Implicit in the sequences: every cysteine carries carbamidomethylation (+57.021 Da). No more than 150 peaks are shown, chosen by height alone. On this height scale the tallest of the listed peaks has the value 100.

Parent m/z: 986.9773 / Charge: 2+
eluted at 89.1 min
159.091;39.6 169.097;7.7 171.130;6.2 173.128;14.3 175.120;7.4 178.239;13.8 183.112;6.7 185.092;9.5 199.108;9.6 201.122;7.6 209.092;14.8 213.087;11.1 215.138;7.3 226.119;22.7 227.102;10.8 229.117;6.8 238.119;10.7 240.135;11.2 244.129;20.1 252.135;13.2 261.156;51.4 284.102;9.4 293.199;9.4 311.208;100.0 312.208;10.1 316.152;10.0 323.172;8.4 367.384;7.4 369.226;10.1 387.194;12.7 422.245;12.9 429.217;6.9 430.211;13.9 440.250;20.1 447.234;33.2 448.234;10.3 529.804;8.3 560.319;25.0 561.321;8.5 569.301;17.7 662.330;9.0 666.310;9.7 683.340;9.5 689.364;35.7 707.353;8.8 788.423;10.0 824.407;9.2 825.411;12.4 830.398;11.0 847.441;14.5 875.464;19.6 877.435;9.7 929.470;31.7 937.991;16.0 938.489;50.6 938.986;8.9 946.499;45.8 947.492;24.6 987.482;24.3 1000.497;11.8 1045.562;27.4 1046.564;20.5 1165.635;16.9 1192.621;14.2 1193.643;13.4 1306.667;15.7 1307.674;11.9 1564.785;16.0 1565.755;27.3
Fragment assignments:
- 261.16: y2 +NK
- 447.23: y3 +W
- 560.32: y4 +L
- 689.36: y5 +E
- 788.42: y6 +V
- 875.46: y7 +S
- 946.50: y8 +A
- 1045.56: y9 +V
- 1192.62: y10 +F
- 1306.67: y11 +N
- 1564.79: y13 +EE
- 244.13: y2-NH3
- 430.21: y3-NH3
- 183.11: b2-H3PO4
- 311.21: b3-H3PO4
- 440.25: b4-H3PO4
- 569.30: b5-H3PO4
- 683.34: b6-H3PO4
- 830.40: b7-H3PO4
- 929.47: b8-H3PO4
- 1000.50: b9-H3PO4
- 937.99: p-H3PO4^2
- 201.12: internal-VE-CO
- 229.12: internal-VE
- 316.15: internal-SVE
- 159.09: imm. W
- 312.21: b3-H3PO4+i
- 448.23: y3+i
- 561.32: y4+i
- 1046.56: y9+i
- 1307.67: y11+i
Candidate peptides:
1. S(ph)LKEENFVASVELWNK	very strong, 99%
Calculated monoisotopic mass: 1971.9343 Da | Bonds covered: 11 of 15 | Source protein: MAP kinase-activating death domain protein (Madd, Q80U28) | Location: 1109-1124

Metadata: The sample under study is from Mus musculus. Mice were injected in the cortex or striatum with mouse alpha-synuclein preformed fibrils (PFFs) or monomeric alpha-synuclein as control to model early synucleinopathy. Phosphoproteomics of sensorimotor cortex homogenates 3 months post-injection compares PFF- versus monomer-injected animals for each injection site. Proteins were cut into peptides with trypsin. Mass spectrometer: Orbitrap Fusion Lumos. Fragmentation method: HCD.